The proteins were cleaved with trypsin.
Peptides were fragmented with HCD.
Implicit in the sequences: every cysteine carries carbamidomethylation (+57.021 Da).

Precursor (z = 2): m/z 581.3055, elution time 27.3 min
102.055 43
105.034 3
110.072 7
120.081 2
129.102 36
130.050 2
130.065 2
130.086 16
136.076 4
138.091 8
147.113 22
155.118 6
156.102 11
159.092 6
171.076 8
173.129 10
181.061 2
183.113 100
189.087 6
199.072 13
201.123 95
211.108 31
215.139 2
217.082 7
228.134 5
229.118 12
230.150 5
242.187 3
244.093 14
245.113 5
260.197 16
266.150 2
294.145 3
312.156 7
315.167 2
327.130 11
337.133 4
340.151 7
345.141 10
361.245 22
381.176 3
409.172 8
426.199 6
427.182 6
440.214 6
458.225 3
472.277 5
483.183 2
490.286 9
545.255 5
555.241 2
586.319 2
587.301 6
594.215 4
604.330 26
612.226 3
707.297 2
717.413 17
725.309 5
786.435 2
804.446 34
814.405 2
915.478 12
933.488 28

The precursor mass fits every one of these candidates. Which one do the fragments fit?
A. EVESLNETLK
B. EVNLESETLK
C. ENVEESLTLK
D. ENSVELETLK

A; EVESLNETLK. Matched fragment ions of the b and y series: 9 for A, 6 for B, 4 for C and 5 for D.

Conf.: firm, 99%
What each peak is: 147.11 [y1 +K], 260.20 [y2 +L], 361.25 [y3 +T], 490.29 [y4 +E], 604.33 [y5 +N], 717.41 [y6 +L], 804.45 [y7 +S], 933.49 [y8 +E], 229.12 [b2 +EV], 129.10 [y1-H2O], 130.09 [y1-NH3], 242.19 [y2-H2O], 472.28 [y4-H2O], 586.32 [y5-H2O], 587.30 [y5-NH3], 786.44 [y7-H2O], 915.48 [y8-H2O], 211.11 [b2-H2O], 340.15 [b3-H2O], 427.18 [b4-H2O], 102.06 [a1], 201.12 [a2], 189.09 [internal ES-CO], 199.07 [internal ES-H2O], 215.14 [internal TL], 217.08 [internal ES], 228.13 [internal LN], 244.09 [internal NE], 315.17 [internal SLN], 327.13 [internal NET-H2O], 345.14 [internal NET], 458.23 [internal LNET]